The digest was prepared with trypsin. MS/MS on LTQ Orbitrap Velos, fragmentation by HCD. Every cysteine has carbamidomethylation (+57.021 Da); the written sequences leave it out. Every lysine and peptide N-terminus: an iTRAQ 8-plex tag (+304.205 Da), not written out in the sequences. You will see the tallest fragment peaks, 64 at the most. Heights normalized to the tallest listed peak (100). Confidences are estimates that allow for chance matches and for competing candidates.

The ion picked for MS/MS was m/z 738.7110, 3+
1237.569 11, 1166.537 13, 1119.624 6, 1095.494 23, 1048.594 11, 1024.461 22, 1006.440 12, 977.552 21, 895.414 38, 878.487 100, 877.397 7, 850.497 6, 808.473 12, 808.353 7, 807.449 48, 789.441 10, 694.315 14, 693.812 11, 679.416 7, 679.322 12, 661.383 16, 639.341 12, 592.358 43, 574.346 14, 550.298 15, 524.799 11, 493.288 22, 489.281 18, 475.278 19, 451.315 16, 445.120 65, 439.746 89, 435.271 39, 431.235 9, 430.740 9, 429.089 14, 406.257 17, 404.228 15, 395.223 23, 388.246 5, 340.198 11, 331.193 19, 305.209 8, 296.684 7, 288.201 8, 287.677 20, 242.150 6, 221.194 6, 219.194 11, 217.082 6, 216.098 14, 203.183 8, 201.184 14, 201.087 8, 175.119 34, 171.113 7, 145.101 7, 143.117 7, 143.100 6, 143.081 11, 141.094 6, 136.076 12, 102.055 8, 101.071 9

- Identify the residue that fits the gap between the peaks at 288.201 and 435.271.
  The two peaks differ by 147.070; this matches phenylalanine (F), residue mass 147.068.

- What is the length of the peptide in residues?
  It contains 18 residues.

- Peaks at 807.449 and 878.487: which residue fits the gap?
  Here the gap is 71.038, a match for alanine (A) with its residue mass of 71.037.

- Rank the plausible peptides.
  * TSVSQAVAAAESEEDFLR, confident

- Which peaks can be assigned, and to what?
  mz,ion
101.071,Q immonium
102.055,E immonium
143.081,internal AA
143.117,internal AV-CO
171.113,internal AV
175.119,y1
201.087,internal AE
216.098,internal SQ
217.082,internal ES
242.150,internal AVA
288.201,y2
305.209,cleaved tag
406.257,b1
435.271,y3
475.278,b2-H2O
493.288,b2
550.298,y4
574.346,b3-H2O
592.358,b3
661.383,b4-H2O
789.441,b5-H2O
807.449,b5
850.497,a6
877.397,y7-H2O
878.487,b6
895.414,y7
977.552,b7
1006.440,y8-H2O
1024.461,y8
1048.594,b8
1095.494,y9
1119.624,b9
1166.537,y10
1237.569,y11